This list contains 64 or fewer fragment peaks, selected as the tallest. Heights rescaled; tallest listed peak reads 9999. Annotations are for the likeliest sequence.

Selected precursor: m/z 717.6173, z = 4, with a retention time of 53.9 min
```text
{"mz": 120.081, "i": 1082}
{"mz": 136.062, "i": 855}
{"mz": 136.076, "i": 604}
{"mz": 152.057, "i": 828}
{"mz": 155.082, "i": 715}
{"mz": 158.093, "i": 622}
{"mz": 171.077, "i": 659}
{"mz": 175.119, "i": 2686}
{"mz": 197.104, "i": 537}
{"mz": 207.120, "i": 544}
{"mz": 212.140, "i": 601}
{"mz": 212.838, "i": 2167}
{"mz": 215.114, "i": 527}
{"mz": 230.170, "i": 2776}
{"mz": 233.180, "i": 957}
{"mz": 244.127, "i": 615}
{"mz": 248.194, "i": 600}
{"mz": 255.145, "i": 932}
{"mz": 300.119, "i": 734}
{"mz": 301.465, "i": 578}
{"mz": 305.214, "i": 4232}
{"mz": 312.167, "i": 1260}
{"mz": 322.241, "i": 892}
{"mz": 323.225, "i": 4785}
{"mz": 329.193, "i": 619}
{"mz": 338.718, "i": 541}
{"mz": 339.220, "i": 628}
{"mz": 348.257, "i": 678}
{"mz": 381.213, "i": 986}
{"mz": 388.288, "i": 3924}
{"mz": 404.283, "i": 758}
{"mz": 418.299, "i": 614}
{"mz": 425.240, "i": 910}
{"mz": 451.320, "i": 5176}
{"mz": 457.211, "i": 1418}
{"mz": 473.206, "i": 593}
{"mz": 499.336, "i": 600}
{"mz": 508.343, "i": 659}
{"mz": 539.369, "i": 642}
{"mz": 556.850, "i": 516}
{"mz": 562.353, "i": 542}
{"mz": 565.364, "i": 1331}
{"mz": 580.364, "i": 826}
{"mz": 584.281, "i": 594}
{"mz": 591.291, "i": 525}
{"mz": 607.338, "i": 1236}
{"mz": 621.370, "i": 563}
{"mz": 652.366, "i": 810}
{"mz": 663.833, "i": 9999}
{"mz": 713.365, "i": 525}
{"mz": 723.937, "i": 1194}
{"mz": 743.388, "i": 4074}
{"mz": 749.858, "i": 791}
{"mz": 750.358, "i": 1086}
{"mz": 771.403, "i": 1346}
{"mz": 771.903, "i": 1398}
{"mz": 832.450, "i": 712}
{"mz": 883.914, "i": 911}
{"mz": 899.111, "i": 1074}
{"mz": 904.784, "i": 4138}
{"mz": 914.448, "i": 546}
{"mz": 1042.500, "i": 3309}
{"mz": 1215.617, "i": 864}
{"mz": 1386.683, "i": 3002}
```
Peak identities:
158.093  y1-NH3
175.119  y1
255.145  y2-NH3
300.119  internal-P(+15.99)GE
305.214  intact tag
312.167  y3-NH3
329.193  y3
591.291  y11-NH3++
607.338  b4
663.833  y13++
713.365  precursor-NH3++++
743.388  y7
749.858  y15++
750.358  y15++ 13C
771.403  b14++
771.903  b14++ 13C
832.450  b7
883.914  y18++
1042.500  y10
ID: (+304.21)-GSTGPAGIRGPNGDAGRP(+15.99)GEP(+15.99)GLMGPR
Confidence: unlikely
Close rivals: (+304.21)-GSTGPAGIRGPNGDAGRP(+15.99)GEPGLM(+15.99)GPR, unlikely
The peaks do not settle the modification site.

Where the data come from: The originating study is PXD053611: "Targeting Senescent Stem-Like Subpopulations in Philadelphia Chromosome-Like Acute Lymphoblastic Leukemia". The sample was sourced from Mus musculus. The study looks for mechanisms of therapeutic escape in CRLF2-rearranged Ph-like acute lymphoblastic leukemia patient-derived xenografts treated in vivo with the JAK inhibitor ruxolitinib. Leukemia cells harvested at five treatment timepoints from two xenograft models were combined in one TMT16 phosphoproteomics pool. The pool was fractionated, and each run is one fraction. Recorded for this sample: run type: fraction series; material: leukemia cells from xenograft; health: CRLF2-rearranged Ph-like B-cell acute lymphoblastic leukemia; treatment: ruxolitinib in vivo; extract: TiO2 phosphopeptide enrichment; mixed channels: ruxolitinib 0, 3, 7, 28, 56 days in two xenograft models; fraction: 17. The peptides come from proteins digested with trypsin. Mass spectrometer: Q Exactive HF. Fragmentation method: HCD.